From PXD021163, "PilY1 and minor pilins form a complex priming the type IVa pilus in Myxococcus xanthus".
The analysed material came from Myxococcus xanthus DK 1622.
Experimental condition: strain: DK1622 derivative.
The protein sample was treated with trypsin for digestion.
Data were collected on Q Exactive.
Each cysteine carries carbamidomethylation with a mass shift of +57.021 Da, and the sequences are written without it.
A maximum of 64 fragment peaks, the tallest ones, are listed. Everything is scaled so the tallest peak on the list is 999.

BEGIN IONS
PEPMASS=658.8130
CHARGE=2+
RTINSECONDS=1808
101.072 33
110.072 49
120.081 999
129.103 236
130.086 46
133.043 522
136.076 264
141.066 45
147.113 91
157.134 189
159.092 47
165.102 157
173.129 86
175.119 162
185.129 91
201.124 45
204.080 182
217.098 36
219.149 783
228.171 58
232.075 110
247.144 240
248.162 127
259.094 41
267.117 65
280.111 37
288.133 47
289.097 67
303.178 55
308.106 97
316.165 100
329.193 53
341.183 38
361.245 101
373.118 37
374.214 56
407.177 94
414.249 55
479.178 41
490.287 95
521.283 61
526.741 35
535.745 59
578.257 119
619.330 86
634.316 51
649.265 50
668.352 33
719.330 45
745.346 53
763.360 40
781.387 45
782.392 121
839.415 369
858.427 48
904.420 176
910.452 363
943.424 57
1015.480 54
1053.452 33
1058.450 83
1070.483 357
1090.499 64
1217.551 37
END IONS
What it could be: {"VFCAGYEELTK": 0.99}
Modifications: only the fixed ones
Error: -0.3 ppm
Bonds covered: 10 of 10
Taxon: Myxococcus xanthus
Observed mass: 1315.611 Da
Explained peaks: imm F at 120.081, y1-H2O at 129.103, y1-NH3 at 130.086, imm C(cam) at 133.043, imm Y at 136.076, y1 at 147.113, internal-CA-CO at 204.080, a2 at 219.149, internal-CA at 232.075, b2 at 247.144, y2 at 248.162, internal-EE at 259.094, internal-FC-CO at 280.111, internal-CAG at 289.097, internal-FC at 308.106, y3 at 361.245, b3 at 407.177, internal-GYEE at 479.178, y4 at 490.287, y9-H2O²⁺ at 526.741, y9²⁺ at 535.745, y5 at 619.330, y6 at 782.392, y7 at 839.415, y8 at 910.452, y9-NH3 at 1053.452, y9 at 1070.483, y10 at 1217.551